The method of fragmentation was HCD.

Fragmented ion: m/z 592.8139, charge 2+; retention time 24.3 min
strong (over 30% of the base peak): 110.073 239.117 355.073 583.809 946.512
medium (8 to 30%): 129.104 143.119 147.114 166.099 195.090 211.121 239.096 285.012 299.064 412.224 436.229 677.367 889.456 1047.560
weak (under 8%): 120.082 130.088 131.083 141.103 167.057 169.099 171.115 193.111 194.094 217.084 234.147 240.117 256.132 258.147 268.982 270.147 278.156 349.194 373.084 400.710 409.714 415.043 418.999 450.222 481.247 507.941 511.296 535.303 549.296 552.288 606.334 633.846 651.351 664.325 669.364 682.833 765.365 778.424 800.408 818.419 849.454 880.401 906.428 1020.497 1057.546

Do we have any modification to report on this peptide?
No modification to report.

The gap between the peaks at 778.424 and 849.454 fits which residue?
Gap of 71.030 observed, consistent with residue mass 71.037 for alanine (A).

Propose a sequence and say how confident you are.
HTPATAAVSAMK, 99%

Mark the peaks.
110.073 [imm H], 129.104 [y1-H2O], 130.088 [y1-NH3], 141.103 [int(PA-CO)], 143.119 [int(AV-CO)], 147.114 [y1], 169.099 [int(PA)], 171.115 [int(AV)], 211.121 [a2], 239.117 [b2], 258.147 [int(AVS)], 270.147 [int(TPA)], 278.156 [y2], 349.194 [y3], 409.714 [b9-H2O²⁺], 412.224 [int(PATAA)], 436.229 [y4], 511.296 [int(PATAAV)], 583.809 [precursor-H2O²⁺], 606.334 [y6], 677.367 [y7], 778.424 [y8], 818.419 [b9-H2O], 849.454 [y9], 889.456 [b10-H2O], 946.512 [y10], 1020.497 [b11-H2O], 1047.560 [y11]

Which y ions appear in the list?
y1, y2, y3, y4, y6, y7, y8, y9, y10 and y11.

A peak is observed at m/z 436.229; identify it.
mz=436.229; ion=y4; description=the last 4 residues (SAMK), charge 1+

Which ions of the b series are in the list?
b2.